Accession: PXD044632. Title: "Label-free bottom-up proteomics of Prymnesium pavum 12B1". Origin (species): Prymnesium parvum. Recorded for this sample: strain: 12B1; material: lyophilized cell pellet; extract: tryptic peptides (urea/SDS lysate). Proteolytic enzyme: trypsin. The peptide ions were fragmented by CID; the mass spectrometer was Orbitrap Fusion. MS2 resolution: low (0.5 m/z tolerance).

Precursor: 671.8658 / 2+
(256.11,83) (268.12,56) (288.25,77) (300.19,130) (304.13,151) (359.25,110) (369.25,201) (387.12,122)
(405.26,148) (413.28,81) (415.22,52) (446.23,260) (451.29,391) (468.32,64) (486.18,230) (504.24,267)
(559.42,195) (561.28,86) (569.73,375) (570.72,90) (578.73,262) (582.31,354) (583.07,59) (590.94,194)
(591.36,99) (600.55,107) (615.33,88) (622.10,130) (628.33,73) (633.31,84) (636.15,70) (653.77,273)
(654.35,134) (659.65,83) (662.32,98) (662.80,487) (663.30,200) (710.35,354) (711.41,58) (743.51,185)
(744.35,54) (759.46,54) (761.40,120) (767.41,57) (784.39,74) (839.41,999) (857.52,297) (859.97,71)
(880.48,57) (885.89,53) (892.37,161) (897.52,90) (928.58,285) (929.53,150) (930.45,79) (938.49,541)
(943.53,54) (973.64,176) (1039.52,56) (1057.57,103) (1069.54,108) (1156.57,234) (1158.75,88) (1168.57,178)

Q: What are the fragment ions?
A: precursor-H2O^2 662.80 | b6-H2O 582.31 | y8 857.52 | y9 928.58 | y4 446.23 | b5 486.18 | y5 559.42 | y7 743.51 | b12 1168.57 | y9 M+1 929.53 | b7-NH3 or y6-H2O 654.35 | a4 387.12 | y3 359.25 | y10 1057.57 | b9 897.52 | y11 1158.75 | y2 288.25 | b8 784.39 | y12^2 628.33 | b5-H2O 468.32 | b8-NH3 767.41 | b9-NH3 880.48 | b3-H2O 268.12 | y10-H2O 1039.52 | y7 M+1 744.35 | b4 415.22

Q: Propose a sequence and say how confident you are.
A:
1. SPTEANALLSAIR | firm, 99%